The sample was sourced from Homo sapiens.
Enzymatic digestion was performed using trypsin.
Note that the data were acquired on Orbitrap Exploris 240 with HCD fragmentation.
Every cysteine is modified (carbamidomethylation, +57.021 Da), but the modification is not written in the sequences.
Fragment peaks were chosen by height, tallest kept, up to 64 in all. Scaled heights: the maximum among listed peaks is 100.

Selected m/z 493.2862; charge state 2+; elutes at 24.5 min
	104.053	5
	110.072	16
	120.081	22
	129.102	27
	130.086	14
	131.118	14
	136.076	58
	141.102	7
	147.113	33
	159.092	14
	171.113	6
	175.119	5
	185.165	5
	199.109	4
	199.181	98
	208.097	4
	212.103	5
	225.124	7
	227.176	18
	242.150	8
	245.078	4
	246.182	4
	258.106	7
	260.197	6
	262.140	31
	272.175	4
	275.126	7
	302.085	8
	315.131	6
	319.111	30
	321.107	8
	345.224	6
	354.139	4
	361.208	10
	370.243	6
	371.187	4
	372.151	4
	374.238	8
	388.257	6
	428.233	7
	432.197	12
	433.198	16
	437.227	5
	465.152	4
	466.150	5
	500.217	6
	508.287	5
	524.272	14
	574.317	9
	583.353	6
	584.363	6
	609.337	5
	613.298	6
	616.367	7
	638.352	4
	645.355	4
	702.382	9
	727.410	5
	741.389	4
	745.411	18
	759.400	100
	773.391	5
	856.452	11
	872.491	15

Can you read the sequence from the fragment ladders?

A precursor at m/z 493.2862 with charge 2+ means a neutral mass of 984.558 Da.

y ladder (C-terminus first), start = water + proton (19.018):
y1 147.113: +128.095 = K
y2 260.197: +113.084 = L/I
y3 388.257: +128.060 = Q
y(n) 574.317: +186.060 = a gap consistent with W, or A + D, or E + G
y(n) 645.355: +71.038 = A
y(n) 702.382: +57.027 = G
y(n) 759.400: +57.018 = G
y(n) 872.491: +113.091 = L/I
Subtracting the last y ion from MH+: 113.07 = L/I

These steps get as far as LLGGA<gap 186.060>QLK, leaving the gaps open. Read L as L or I.

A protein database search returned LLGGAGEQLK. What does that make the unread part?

186.060 Da is GE, whose residues add up to 186.064.
Whole peptide: calculated 984.560 Da, measured 984.558.

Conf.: 99%
Fragment ions: [(129.10, "y1-H2O"), (130.09, "y1-NH3"), (147.11, "y1"), (199.18, "a2"), (227.18, "b2"), (258.11, "int. AGE"), (260.20, "y2"), (315.13, "int. GEQ"), (370.24, "y3-H2O"), (388.26, "y3"), (428.23, "y9-NH3++"), (574.32, "y5"), (645.36, "y6"), (702.38, "y7"), (741.39, "y8-H2O"), (759.40, "y8"), (872.49, "y9")]